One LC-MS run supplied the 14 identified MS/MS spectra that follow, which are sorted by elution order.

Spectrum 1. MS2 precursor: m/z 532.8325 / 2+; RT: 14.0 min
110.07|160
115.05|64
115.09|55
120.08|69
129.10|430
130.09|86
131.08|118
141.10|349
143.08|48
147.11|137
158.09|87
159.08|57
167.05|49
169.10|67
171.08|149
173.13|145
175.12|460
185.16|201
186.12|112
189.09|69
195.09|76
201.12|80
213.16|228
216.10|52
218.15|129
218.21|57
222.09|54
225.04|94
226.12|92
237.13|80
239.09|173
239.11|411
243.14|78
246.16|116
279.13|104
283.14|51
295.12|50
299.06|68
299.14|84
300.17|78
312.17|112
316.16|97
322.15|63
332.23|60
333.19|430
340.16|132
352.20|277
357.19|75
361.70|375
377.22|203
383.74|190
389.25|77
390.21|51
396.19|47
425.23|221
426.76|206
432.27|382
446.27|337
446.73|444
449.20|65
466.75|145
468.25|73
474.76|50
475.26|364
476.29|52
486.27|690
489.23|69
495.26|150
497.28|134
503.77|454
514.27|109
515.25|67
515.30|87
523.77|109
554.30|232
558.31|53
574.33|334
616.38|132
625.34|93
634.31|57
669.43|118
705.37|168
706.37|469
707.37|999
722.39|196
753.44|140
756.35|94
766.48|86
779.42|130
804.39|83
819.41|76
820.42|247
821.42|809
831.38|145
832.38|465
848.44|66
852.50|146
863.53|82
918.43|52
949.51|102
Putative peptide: LVVHNLK[+114.0429]K
Confidence: 0.90
Not ruled out: none
Modified residues: a diglycine remnant of ubiquitin on K7
Share of listed intensity explained: 13%
Explained peaks: 110.07 -> imm(H); 129.10 -> y1-H2O; 130.09 -> y1-NH3; 147.11 -> y1; 185.16 -> a2; 213.16 -> b2; 377.22 -> y5++; 389.25 -> y2; 426.76 -> y6++; 476.29 -> y7++; 616.38 -> y4; 753.44 -> y5; 852.50 -> y6

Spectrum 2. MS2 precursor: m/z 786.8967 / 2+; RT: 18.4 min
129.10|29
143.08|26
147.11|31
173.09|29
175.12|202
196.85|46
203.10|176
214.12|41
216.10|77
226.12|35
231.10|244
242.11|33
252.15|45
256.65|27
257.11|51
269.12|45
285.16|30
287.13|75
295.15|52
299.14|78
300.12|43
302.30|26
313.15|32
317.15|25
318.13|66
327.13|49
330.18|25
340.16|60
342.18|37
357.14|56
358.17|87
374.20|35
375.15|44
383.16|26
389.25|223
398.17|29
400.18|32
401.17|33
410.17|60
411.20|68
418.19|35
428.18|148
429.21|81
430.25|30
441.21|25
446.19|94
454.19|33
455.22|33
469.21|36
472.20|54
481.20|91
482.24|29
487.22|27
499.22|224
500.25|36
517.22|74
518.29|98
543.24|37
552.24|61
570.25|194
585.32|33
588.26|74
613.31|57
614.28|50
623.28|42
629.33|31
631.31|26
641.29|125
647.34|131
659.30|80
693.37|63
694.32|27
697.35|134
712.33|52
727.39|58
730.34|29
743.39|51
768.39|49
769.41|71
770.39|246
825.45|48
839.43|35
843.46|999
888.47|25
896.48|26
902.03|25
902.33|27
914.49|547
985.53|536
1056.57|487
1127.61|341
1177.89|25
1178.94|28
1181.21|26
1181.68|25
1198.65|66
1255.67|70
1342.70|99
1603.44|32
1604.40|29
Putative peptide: TESGAAAAAPVEEK[+114.0429]K
Confidence: 0.99
Not ruled out: none
Modified residues: a diglycine remnant of ubiquitin on K14
Share of listed intensity explained: 67%
Explained peaks: 129.10 -> y1-H2O; 143.08 -> internal-AA; 147.11 -> y1; 203.10 -> a2; 214.12 -> internal-AAA; 216.10 -> internal-SGA; 231.10 -> b2; 285.16 -> internal-AAAA; 287.13 -> internal-SGAA; 300.12 -> b3-H2O; 318.13 -> b3; 357.14 -> b4-H2O; 375.15 -> b4; 389.25 -> y2; 418.19 -> a5; 428.18 -> b5-H2O; 446.19 -> b5; 455.22 -> internal-PVEE; 499.22 -> b6-H2O; 517.22 -> b6; 518.29 -> y3; 570.25 -> b7-H2O; 588.26 -> b7; 629.33 -> y4-H2O; 641.29 -> b8-H2O; 647.34 -> y4; 659.30 -> b8; 697.35 -> internal-PVEEK[+114.0429]; 712.33 -> b9-H2O; 730.34 -> b9; 825.45 -> y6-H2O; 843.46 -> y6; 896.48 -> y7-H2O; 914.49 -> y7; 985.53 -> y8; 1056.57 -> y9; 1127.61 -> y10; 1198.65 -> y11; 1255.67 -> y12; 1342.70 -> y13

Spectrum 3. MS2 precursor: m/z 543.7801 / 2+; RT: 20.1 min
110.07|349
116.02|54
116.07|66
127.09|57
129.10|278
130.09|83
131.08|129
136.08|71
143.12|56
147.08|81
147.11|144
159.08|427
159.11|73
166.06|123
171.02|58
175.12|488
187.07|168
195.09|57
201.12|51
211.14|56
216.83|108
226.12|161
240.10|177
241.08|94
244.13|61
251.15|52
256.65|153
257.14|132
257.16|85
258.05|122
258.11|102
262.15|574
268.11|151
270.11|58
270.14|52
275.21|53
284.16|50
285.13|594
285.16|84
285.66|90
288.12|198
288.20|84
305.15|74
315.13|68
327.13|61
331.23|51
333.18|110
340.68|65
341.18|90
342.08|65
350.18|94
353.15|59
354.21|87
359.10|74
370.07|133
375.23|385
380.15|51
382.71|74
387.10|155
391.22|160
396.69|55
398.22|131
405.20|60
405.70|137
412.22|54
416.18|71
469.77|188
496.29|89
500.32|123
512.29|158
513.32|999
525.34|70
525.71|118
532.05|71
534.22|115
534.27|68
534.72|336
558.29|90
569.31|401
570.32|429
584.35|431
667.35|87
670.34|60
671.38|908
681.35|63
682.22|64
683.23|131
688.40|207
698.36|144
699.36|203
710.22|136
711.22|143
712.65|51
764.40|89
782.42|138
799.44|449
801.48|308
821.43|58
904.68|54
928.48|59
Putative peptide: TGEQSAPQIR
Confidence: 0.99
Not ruled out: none
Modified residues: none
Share of listed intensity explained: 31%
Explained peaks: 131.08 -> a2; 159.08 -> b2; 175.12 -> y1; 270.11 -> b3-H2O; 288.12 -> b3; 288.20 -> y2; 315.13 -> internal-GEQ; 391.22 -> y7-H2O++; 416.18 -> b4; 496.29 -> y4-NH3; 513.32 -> y4; 584.35 -> y5; 671.38 -> y6; 782.42 -> y7-NH3; 799.44 -> y7; 928.48 -> y8

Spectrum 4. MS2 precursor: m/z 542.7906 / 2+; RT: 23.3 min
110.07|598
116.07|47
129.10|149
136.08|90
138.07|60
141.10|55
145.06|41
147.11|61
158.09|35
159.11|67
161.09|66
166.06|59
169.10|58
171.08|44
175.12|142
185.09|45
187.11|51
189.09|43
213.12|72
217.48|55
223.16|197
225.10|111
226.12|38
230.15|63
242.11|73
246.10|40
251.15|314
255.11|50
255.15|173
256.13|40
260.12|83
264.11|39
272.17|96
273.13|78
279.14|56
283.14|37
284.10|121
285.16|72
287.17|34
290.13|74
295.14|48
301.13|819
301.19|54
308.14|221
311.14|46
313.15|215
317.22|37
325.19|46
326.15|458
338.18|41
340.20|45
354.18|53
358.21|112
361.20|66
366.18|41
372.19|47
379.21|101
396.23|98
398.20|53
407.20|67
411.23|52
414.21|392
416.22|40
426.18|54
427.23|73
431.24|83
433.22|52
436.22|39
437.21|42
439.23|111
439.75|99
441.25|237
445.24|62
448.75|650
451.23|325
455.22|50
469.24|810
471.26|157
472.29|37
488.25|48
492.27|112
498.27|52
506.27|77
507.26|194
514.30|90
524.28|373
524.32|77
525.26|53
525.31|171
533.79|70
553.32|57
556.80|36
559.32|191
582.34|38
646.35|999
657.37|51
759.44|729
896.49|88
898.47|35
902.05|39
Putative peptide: TSHLSSSLPR
Confidence: 0.99
Not ruled out: none
Modified residues: none
Share of listed intensity explained: 39%
Explained peaks: 110.07 -> imm(H); 158.09 -> y1-NH3; 161.09 -> a2; 171.08 -> b2-H2O; 175.12 -> y1; 189.09 -> b2; 255.15 -> y2-NH3; 272.17 -> y2; 308.14 -> b3-H2O; 326.15 -> b3; 338.18 -> internal-SHL; 398.20 -> b8-H2O++; 411.23 -> a4; 439.23 -> b4; 439.75 -> y8-H2O++; 448.75 -> y8++; 472.29 -> y4; 492.27 -> y9++; 533.79 -> precursor-H2O++; 559.32 -> y5; 646.35 -> y6; 759.44 -> y7; 896.49 -> y8

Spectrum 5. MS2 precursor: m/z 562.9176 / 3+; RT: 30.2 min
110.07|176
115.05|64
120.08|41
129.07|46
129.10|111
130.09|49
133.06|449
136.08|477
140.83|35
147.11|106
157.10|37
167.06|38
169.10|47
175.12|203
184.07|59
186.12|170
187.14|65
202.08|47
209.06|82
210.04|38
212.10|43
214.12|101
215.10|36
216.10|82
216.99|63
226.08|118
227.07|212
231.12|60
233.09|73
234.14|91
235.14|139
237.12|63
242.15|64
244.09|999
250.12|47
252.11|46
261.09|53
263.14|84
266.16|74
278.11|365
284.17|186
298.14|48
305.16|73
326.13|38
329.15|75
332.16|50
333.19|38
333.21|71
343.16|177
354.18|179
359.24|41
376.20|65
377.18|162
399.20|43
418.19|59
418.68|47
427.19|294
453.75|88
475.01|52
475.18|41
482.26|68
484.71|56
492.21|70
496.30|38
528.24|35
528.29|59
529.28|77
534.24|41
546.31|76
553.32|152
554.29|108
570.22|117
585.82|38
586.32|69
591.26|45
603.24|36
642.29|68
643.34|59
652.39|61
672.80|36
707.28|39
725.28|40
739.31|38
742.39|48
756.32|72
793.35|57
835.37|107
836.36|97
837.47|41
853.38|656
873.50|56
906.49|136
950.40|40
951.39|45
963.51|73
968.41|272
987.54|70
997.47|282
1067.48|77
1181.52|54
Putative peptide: DQVYNVDPNNEDHK
Confidence: 0.99
Not ruled out: none
Modified residues: none
Share of listed intensity explained: 60%
Explained peaks: 110.07 -> imm(H); 129.10 -> y1-H2O; 130.09 -> y1-NH3; 136.08 -> imm(Y); 147.11 -> y1; 186.12 -> internal-NV-CO; 212.10 -> internal-PN; 214.12 -> internal-NV; 215.10 -> internal-VD; 216.10 -> a2; 226.08 -> b2-H2O; 227.07 -> b2-NH3; 235.14 -> internal-VY-CO; 244.09 -> b2; 250.12 -> internal-YN-CO; 263.14 -> internal-VY; 266.16 -> y2-H2O; 278.11 -> internal-YN; 284.17 -> y2; 326.13 -> b3-NH3; 329.15 -> internal-NVD; 343.16 -> b3; 377.18 -> internal-VYN; 399.20 -> y3; 418.19 -> y7-H2O++; 418.68 -> y7-NH3++; 427.19 -> y7++; 484.71 -> y8++; 492.21 -> internal-YNVD; 528.24 -> y4; 534.24 -> y9++; 570.22 -> internal-PNNED; 591.26 -> y10++; 603.24 -> b5-NH3; 642.29 -> y5; 672.80 -> y11++; 707.28 -> internal-PNNEDH; 756.32 -> y6; 835.37 -> y7-H2O; 836.36 -> y7-NH3; 853.38 -> y7; 950.40 -> y8-H2O; 968.41 -> y8; 1067.48 -> y9; 1181.52 -> y10

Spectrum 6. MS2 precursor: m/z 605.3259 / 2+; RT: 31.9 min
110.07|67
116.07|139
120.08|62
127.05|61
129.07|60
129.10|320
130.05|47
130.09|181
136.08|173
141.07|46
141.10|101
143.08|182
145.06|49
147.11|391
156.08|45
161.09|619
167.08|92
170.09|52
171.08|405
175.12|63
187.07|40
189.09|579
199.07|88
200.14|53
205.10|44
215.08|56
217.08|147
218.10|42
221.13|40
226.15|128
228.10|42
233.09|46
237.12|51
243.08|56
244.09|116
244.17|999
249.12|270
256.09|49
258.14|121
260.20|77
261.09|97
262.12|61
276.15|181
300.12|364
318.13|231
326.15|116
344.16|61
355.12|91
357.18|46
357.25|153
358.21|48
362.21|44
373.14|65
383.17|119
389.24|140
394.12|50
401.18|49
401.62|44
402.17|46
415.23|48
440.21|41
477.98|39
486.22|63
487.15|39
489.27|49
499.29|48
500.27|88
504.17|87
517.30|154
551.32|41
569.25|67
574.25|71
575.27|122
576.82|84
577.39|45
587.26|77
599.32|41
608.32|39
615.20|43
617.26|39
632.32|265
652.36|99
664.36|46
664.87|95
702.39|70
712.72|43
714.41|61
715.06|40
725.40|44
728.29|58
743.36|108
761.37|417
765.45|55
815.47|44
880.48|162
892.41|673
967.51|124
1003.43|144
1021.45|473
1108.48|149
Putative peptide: K[+114.0429]SDITYQLK
Confidence: 0.90
Not ruled out: none
Modified residues: a diglycine remnant of ubiquitin on K1
Share of listed intensity explained: 13%
Explained peaks: 129.10 -> y1-H2O; 130.09 -> y1-NH3; 136.08 -> imm(Y); 147.11 -> y1; 260.20 -> y2; 551.32 -> y4; 652.36 -> y5; 765.45 -> y6; 880.48 -> y7; 967.51 -> y8
Looks chimeric with: TSEMEDQLEK, 2+, precursor 605.27. Ions: 189.09 -> b2; 276.15 -> y2; 318.13 -> b3; 389.24 -> y3; 517.30 -> y4; 632.32 -> y5; 761.37 -> y6; 892.41 -> y7; 1021.45 -> y8; 1108.48 -> y9

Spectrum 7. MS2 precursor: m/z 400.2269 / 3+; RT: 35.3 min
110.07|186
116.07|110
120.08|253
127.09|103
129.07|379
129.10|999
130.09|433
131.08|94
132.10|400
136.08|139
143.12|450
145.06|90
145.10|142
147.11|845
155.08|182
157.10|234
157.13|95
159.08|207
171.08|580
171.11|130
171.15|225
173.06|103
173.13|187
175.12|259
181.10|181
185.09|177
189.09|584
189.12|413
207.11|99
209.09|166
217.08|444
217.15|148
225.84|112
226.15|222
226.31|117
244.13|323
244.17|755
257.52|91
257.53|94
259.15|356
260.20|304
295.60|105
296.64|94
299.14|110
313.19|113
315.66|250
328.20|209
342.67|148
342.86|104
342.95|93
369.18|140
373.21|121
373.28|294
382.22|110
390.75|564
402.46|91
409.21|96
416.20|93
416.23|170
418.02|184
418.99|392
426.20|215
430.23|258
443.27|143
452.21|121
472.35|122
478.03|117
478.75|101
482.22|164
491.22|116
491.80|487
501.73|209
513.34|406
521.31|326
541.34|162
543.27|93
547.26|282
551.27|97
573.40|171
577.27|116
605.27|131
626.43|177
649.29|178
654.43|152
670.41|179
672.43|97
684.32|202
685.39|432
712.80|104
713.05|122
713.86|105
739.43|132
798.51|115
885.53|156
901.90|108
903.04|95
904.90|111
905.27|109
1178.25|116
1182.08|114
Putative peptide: TDPSKLELAPK
Confidence: 0.99
Not ruled out: none
Modified residues: none
Share of listed intensity explained: 29%
Explained peaks: 129.10 -> y1-H2O; 130.09 -> y1-NH3; 147.11 -> y1; 189.09 -> a2; 217.08 -> b2; 226.15 -> y2-H2O; 244.17 -> y2; 313.19 -> internal-PSK; 328.20 -> y9+++; 390.75 -> y7-H2O++; 443.27 -> y8++; 491.80 -> y9++; 670.41 -> y6; 798.51 -> y7; 885.53 -> y8

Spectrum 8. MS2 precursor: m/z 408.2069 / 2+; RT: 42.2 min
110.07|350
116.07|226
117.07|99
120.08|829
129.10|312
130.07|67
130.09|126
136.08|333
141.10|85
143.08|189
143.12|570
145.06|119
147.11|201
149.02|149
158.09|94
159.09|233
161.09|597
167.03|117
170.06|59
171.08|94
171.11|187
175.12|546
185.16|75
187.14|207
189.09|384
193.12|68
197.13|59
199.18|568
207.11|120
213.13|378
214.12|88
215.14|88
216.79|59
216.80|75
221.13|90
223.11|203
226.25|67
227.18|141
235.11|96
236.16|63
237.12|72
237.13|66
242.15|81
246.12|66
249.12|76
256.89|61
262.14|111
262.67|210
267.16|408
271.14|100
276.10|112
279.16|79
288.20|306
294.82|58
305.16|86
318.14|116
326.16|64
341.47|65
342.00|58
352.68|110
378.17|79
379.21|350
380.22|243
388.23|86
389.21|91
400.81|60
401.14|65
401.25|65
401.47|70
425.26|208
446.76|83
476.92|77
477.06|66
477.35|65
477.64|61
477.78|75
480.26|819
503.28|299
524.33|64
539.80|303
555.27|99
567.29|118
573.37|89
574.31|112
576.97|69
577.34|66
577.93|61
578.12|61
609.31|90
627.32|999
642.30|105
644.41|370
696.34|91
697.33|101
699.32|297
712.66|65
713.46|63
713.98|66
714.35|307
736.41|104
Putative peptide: TSFTGFR
Confidence: 0.99
Not ruled out: none
Modified residues: none
Share of listed intensity explained: 32%
Explained peaks: 120.08 -> imm(F); 158.09 -> y1-NH3; 161.09 -> a2; 171.08 -> b2-H2O; 175.12 -> y1; 189.09 -> b2; 305.16 -> y2-NH3; 318.14 -> b3-H2O; 379.21 -> y3; 480.26 -> y4; 609.31 -> y5-H2O; 627.32 -> y5; 696.34 -> y6-H2O; 697.33 -> y6-NH3; 714.35 -> y6
Looks chimeric with: GSWRPDVHIR, 3+, precursor 408.22. Ions: 145.06 -> b2; 288.20 -> y2; 425.26 -> y3; 524.33 -> y4; 699.32 -> b6; 736.41 -> y6

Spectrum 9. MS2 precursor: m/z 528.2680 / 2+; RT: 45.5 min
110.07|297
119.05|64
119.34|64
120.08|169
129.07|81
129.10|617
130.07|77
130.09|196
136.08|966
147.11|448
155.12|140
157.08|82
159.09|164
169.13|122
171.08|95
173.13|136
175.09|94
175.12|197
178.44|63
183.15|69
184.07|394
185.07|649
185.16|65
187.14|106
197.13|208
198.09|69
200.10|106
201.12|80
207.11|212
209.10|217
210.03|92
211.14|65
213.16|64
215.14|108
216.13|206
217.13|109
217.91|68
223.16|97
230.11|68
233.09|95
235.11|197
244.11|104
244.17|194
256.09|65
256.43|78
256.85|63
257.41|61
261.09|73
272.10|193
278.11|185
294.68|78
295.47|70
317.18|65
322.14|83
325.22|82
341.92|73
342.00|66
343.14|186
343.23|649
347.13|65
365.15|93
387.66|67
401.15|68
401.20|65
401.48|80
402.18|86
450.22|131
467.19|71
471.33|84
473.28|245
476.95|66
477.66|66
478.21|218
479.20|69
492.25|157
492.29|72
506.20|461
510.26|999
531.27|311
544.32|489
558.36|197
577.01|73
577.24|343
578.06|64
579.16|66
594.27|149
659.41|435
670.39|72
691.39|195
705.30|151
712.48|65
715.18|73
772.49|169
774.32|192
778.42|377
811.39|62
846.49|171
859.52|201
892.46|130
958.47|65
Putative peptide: YNSFAGGALR
Confidence: 0.99
Not ruled out: none
Modified residues: none
Share of listed intensity explained: 19%
Explained peaks: 120.08 -> imm(F); 136.08 -> imm(Y); 175.12 -> y1; 261.09 -> b2-NH3; 278.11 -> b2; 347.13 -> b3-H2O; 365.15 -> b3; 473.28 -> y5; 544.32 -> y6; 691.39 -> y7; 778.42 -> y8; 892.46 -> y9

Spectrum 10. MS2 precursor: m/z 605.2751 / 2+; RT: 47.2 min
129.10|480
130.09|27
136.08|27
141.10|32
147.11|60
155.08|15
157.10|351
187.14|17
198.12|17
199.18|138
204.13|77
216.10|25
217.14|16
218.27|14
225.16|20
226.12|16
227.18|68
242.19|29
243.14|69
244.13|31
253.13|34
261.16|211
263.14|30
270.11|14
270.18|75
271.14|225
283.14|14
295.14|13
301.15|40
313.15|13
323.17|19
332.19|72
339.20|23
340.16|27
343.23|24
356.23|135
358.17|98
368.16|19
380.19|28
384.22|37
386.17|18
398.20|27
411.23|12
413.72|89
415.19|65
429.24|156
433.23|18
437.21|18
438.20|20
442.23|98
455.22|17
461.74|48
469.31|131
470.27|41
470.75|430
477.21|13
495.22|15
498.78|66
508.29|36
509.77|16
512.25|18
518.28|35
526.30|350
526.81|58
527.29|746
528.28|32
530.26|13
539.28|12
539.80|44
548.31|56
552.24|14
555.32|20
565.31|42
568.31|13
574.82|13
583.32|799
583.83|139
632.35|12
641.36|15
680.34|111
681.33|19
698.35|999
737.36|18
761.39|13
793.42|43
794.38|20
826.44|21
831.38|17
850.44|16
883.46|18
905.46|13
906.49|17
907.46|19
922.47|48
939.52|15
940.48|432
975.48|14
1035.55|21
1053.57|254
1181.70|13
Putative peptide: TNYSVDGYYK
Confidence: 0.90
Not ruled out: none
Modified residues: none
Share of listed intensity explained: 8%
Explained peaks: 129.10 -> y1-H2O; 130.09 -> y1-NH3; 136.08 -> imm(Y); 147.11 -> y1; 216.10 -> b2; 530.26 -> y4; 831.38 -> y7

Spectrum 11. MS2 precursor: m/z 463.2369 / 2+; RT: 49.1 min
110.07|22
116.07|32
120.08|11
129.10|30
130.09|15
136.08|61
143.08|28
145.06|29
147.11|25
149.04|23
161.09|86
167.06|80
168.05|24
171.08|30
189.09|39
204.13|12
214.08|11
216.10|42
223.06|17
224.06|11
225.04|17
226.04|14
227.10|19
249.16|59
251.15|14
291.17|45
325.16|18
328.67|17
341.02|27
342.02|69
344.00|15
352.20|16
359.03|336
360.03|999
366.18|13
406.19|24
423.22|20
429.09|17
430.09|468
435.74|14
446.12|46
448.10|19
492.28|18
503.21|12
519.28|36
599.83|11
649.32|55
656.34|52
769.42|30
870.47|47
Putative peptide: LYPEFEK
Confidence: 0.90
Not ruled out: none
Modified residues: none
Share of listed intensity explained: 10%
Explained peaks: 120.08 -> imm(F); 129.10 -> y1-H2O; 130.09 -> y1-NH3; 136.08 -> imm(Y); 147.11 -> y1; 249.16 -> a2; 325.16 -> y5++; 406.19 -> y3-NH3; 423.22 -> y3; 649.32 -> y5

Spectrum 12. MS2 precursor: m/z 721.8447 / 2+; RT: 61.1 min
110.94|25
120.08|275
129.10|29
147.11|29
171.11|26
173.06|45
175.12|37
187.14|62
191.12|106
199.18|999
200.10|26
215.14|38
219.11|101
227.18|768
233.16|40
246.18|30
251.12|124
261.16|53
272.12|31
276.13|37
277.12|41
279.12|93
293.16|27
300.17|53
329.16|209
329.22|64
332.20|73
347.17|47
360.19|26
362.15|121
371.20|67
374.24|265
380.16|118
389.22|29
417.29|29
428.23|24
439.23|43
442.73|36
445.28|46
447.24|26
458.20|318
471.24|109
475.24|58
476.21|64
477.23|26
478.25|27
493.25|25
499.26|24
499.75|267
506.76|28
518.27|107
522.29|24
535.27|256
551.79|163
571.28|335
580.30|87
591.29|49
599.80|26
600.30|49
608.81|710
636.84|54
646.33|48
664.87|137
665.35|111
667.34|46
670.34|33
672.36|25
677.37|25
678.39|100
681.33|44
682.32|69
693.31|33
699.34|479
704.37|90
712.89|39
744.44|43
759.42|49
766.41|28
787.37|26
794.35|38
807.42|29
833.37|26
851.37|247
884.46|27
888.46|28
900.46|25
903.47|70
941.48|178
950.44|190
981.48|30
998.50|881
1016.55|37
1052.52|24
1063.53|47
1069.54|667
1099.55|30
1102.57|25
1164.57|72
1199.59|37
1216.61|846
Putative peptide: MFTIVGTSESNEK
Confidence: 0.90
Not ruled out: none
Modified residues: none
Share of listed intensity explained: 13%
Explained peaks: 120.08 -> imm(F); 129.10 -> y1-H2O; 147.11 -> y1; 251.12 -> a2; 279.12 -> b2; 362.15 -> b3-H2O; 380.16 -> b3; 475.24 -> b4-H2O; 477.23 -> y4; 493.25 -> b4; 693.31 -> y6; 794.35 -> y7; 833.37 -> y8-H2O; 851.37 -> y8; 950.44 -> y9; 1063.53 -> y10; 1164.57 -> y11

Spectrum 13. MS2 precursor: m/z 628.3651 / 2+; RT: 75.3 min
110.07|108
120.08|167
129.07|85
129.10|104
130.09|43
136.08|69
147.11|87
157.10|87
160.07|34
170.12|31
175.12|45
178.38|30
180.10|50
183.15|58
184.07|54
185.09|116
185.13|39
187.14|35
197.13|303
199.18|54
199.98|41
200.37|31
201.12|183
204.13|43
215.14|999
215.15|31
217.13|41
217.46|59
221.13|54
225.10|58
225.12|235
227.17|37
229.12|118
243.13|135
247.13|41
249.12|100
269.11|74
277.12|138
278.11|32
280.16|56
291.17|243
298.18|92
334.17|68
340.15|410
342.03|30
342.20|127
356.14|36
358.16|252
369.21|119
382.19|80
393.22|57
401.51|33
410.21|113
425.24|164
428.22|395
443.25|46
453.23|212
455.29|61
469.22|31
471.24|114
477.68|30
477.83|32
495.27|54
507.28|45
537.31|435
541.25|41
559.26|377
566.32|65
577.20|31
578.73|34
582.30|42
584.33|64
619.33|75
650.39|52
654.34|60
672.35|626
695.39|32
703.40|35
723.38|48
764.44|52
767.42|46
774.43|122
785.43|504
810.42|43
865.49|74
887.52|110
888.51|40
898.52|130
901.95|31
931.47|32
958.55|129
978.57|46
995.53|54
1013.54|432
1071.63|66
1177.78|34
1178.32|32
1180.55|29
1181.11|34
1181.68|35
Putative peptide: SPLALAQTDLVK
Confidence: 0.90
Not ruled out: none
Modified residues: none
Share of listed intensity explained: 11%
Explained peaks: 129.10 -> y1-H2O; 130.09 -> y1-NH3; 147.11 -> y1; 157.10 -> a2; 185.09 -> b2; 280.16 -> b3-H2O; 298.18 -> b3; 369.21 -> b4; 703.40 -> y6; 774.43 -> y7; 887.52 -> y8; 958.55 -> y9; 1071.63 -> y10
Looks chimeric with: FELTNIPPAPR, 2+, precursor 627.85. Ions: 175.12 -> y1; 277.12 -> b2; 537.31 -> y5; 650.39 -> y6; 764.44 -> y7; 865.49 -> y8; 978.57 -> y9

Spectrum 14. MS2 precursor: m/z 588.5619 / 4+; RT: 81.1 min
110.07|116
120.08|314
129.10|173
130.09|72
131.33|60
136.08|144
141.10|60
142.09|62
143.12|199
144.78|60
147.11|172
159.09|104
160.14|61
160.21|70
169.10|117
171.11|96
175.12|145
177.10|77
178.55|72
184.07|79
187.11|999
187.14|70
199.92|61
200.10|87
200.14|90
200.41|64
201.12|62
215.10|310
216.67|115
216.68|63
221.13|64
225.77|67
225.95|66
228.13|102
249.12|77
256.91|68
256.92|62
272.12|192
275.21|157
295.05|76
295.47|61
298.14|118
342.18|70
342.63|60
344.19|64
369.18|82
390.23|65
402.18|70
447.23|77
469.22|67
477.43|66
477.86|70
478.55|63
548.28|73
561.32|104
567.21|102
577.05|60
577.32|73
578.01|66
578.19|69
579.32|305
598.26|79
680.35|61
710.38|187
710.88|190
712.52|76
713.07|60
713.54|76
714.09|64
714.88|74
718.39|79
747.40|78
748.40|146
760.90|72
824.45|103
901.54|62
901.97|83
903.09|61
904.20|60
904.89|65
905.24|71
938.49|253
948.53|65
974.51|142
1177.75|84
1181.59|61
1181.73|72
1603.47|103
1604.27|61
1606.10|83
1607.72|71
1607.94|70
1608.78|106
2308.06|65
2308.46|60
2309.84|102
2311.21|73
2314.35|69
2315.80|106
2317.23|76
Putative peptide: DVGLGFK[+114.0429]TPAEAINGTYIDKK
Confidence: 0.90
Not ruled out: none
Modified residues: a diglycine remnant of ubiquitin on K7
Share of listed intensity explained: 37%
Explained peaks: 120.08 -> imm(F); 129.10 -> y1-H2O; 130.09 -> y1-NH3; 136.08 -> imm(Y); 147.11 -> y1; 187.11 -> a2; 215.10 -> b2; 228.13 -> internal-GLG; 272.12 -> b3; 275.21 -> y2; 298.14 -> internal-PAE; 369.18 -> internal-PAEA; 390.23 -> y3; 447.23 -> internal-GFK[+114.0429]; 548.28 -> internal-GFK[+114.0429]T; 710.38 -> y13++; 710.88 -> y13++ M+1; 760.90 -> y14++; 824.45 -> y7; 938.49 -> y8

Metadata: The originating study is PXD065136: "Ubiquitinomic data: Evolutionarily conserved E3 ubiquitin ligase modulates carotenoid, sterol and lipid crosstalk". The specimen is from Phaffia rhodozyma. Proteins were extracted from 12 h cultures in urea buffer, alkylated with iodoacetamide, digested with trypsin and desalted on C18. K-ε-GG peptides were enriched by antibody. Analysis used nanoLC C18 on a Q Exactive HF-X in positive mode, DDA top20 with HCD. Sample details: strain: CBS 6938; material: cells; time: 12 h culture; extract: K-ε-GG ubiquitin remnant peptide enrichment. Enzyme: trypsin. Data were collected with HCD fragmentation on Q Exactive HF-X.